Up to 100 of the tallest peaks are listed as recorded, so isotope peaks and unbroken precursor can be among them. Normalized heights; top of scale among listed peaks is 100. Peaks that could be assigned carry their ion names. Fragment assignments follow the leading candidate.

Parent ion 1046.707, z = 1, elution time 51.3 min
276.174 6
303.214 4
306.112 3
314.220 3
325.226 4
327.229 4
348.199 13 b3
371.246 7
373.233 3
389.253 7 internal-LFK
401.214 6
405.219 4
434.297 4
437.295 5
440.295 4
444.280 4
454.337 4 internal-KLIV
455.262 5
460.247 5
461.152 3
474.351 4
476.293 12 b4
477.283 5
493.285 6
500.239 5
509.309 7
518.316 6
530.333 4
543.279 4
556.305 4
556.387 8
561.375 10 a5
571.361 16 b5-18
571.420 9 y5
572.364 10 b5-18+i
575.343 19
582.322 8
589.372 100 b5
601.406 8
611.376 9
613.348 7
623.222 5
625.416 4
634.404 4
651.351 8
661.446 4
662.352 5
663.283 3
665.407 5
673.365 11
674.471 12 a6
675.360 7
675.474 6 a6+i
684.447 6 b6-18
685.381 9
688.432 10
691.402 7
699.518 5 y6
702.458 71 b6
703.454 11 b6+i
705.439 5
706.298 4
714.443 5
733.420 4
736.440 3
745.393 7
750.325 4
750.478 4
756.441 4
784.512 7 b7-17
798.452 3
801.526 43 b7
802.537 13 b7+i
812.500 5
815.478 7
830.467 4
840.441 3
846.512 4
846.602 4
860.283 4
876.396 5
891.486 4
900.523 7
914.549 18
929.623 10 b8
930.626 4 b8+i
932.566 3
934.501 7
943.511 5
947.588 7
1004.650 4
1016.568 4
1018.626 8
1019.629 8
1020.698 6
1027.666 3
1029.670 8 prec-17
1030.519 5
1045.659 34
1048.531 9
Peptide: SLFKLIVKV, very strong
Mods: none; Molecular formula: C52H91N11O11; Bonds covered: 6 of 8; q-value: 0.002; Protein: Telomere-associated protein RIF1 (RIF1, Q5UIP0); Neutral mass: 1045.700 Da

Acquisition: The biological material was derived from Homo sapiens. Islets lysed by bead beating in IGEPAL buffer; HLA-I complexes immunoprecipitated with W6/32 beads, peptides acid-eluted, 5 kDa filtered, C18 cleaned; nanoElute Aurora C18 60 min gradient on timsTOF SCP, DDA-PASEF. The sample: material: pancreatic islets; clinical group: non-diabetic donor; treatment: none (untreated); extract: HLA class I-bound peptides (W6/32 immunoprecipitation). These peptides were analyzed without prior protease digestion. Mass spectrometer: timsTOF SCP.